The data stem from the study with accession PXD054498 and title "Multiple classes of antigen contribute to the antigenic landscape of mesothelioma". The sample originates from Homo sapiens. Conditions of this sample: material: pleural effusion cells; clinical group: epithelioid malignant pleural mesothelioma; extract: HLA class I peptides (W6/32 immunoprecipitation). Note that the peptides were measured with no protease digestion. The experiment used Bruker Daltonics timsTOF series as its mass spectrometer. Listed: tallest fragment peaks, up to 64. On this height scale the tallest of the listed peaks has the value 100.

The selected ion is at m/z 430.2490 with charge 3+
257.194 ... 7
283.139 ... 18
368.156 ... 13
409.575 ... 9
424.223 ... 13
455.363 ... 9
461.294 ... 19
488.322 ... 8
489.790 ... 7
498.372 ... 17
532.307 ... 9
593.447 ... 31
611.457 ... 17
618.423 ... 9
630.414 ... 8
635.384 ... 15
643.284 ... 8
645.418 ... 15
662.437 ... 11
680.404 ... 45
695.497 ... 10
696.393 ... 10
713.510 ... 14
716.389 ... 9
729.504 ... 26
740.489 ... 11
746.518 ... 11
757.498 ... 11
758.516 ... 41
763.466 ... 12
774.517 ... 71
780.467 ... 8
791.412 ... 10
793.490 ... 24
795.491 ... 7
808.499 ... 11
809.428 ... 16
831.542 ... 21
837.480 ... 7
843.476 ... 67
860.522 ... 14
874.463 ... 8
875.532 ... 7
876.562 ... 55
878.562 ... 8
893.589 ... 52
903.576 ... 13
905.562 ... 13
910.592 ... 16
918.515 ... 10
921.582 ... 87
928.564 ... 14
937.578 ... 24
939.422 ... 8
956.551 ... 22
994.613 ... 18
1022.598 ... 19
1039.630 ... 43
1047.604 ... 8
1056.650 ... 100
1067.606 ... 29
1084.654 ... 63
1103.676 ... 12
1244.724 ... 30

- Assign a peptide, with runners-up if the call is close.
  #1 KLKKIYFYW	0.99

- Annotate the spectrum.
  {"368.156": "y(2)", "424.223": "int(IYF)", "461.294": "b(7)^2+", "498.372": "b(4)", "593.447": "b(5)-H2O", "611.457": "b(5)", "746.518": "a(6)", "757.498": "b(6)-NH3", "774.517": "b(6)", "893.589": "a(7)", "903.576": "b(7)-H2O", "921.582": "b(7)", "1056.650": "a(8)", "1067.606": "b(8)-NH3", "1084.654": "b(8)"}

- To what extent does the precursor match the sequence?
  Taking 430.2533 as the calculated m/z, the error equals -9.9 ppm.

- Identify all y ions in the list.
  y2.

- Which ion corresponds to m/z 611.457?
  m/z 611.457 is labelled b(5), which refers to the first 5 residues (KLKKI), charge 1+.

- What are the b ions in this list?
  b4, b5, b6, b7 and b8.